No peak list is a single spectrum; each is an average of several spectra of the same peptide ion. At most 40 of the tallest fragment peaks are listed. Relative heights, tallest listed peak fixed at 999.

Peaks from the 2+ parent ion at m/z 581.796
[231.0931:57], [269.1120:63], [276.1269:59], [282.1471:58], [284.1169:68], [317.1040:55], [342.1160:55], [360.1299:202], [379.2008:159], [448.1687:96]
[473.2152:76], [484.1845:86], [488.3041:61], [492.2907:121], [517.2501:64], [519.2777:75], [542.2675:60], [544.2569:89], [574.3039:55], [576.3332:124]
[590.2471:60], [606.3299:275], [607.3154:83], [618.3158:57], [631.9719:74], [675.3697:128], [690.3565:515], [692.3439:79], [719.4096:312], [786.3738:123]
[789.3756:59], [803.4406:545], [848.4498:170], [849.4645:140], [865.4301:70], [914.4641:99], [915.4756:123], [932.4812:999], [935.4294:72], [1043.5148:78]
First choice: TEEIDSLLDK (highly likely)
Modified residues: none; Theoretical neutral mass: 1161.5765 Da; Bond coverage: 4 of 9
Peak identities:
[231.0931:57] [b2+], [269.1120:63] [unknown], [276.1269:59] [unknown], [282.1471:58] [unknown], [284.1169:68] [unknown], [317.1040:55] [unknown], [342.1160:55] [b3-H2O+], [360.1299:202] [b3+], [379.2008:159] [unknown], [448.1687:96] [unknown]
[473.2152:76] [b4+], [484.1845:86] [unknown], [488.3041:61] [y4+], [492.2907:121] [unknown], [517.2501:64] [unknown], [519.2777:75] [unknown], [542.2675:60] [unknown], [544.2569:89] [unknown], [574.3039:55] [unknown], [576.3332:124] [unknown]
[590.2471:60] [unknown], [606.3299:275] [unknown], [607.3154:83] [unknown], [618.3158:57] [unknown], [631.9719:74] [unknown], [675.3697:128] [unknown], [690.3565:515] [y6+], [692.3439:79] [unknown], [719.4096:312] [unknown], [786.3738:123] [unknown]
[789.3756:59] [unknown], [803.4406:545] [y7+], [848.4498:170] [unknown], [849.4645:140] [unknown], [865.4301:70] [unknown], [914.4641:99] [y8-H2O+], [915.4756:123] [y8-NH3+], [932.4812:999] [y8+], [935.4294:72] [unknown], [1043.5148:78] [y9-H2O+]

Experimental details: The sample was sourced from Zea mays. Method used for fragmentation: CID.